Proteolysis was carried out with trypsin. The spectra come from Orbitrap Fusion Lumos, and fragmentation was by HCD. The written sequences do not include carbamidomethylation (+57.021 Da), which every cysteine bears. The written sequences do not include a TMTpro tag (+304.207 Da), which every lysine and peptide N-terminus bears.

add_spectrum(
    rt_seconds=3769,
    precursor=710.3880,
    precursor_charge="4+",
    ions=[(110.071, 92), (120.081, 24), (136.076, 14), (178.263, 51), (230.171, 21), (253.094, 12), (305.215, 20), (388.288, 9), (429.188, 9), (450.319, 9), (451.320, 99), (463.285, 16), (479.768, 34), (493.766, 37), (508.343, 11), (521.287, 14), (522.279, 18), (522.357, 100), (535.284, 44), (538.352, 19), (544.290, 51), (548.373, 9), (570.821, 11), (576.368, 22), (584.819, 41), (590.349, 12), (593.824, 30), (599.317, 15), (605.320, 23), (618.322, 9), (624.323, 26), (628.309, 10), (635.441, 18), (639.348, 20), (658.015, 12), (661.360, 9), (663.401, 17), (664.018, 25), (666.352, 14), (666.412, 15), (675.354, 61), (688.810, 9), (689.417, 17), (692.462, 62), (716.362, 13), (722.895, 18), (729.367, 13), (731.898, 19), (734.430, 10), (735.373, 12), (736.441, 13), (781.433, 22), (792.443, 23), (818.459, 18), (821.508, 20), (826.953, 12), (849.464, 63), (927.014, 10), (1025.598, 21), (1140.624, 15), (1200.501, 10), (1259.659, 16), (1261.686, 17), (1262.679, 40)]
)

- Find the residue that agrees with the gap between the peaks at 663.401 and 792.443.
  The observed gap, 129.042, agrees with the residue mass of glutamate (E), 129.043.

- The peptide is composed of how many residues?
  Number of residues: 21.

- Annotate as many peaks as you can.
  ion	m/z
y1+	451.320
y2+	522.357
y3+	635.441
y4+	692.462
y5+	821.508
y7+	1025.598
y8+	1140.624
y8++	570.821
y9++	639.348
y12++	826.953
y14++	927.014
b2+	463.285
b3+	576.368
b4+	663.401
b5+	792.443
b6+	849.464
b7++	493.766
b8++	544.290
b9++	593.824
b10++	675.354
b11++	731.898
b12++	781.433
b14+++	605.320
b15+++	624.323
b17+++	716.362
b18+++	735.373
b8-H2O++	535.284
b9-H2O++	584.819
b10-H2O++	666.352
b11-H2O++	722.895
a3+	548.373
internal HD	253.094
imm H	110.071
imm F	120.081
imm Y	136.076
cleaved tag	305.215

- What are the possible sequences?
  TGISEGHTVYIVHDGFEGLAK (prob. 0.99)

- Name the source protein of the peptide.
  ATP-dependent 6-phosphofructokinase, liver type (Pfkl, P12382), residues 424 to 444.